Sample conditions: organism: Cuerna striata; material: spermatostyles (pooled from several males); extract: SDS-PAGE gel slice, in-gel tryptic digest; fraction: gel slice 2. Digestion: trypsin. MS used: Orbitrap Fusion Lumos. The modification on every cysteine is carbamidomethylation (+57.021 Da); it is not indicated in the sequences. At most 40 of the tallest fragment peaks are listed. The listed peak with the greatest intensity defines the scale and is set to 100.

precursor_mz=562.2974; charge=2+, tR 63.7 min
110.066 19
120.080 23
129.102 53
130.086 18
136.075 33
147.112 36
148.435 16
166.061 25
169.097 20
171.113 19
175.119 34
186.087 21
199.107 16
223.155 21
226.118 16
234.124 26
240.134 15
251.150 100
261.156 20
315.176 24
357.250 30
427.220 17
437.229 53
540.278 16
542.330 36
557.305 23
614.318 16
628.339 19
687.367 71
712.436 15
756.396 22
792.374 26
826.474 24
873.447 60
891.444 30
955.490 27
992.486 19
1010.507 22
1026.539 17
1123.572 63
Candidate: LHWPTLDNK
Match confidence: 99%
Mods: none; Monoisotopic mass: 1122.5822 Da; Share of listed intensity explained: 41%; Source protein: Uncharacterized protein (g.12605, A0A1B6F004); Residues: 99-107; Observed mass: 1122.580 Da; Residues the ladder does not order: P4-D7
What each peak is:
mz,ion
147.112,y1
261.156,y2
687.367,y6
873.447,y7
1010.507,y8
251.150,b2
437.229,b3
129.102,y1-H2O
130.086,y1-NH3
223.155,a2
427.220,PTLD internal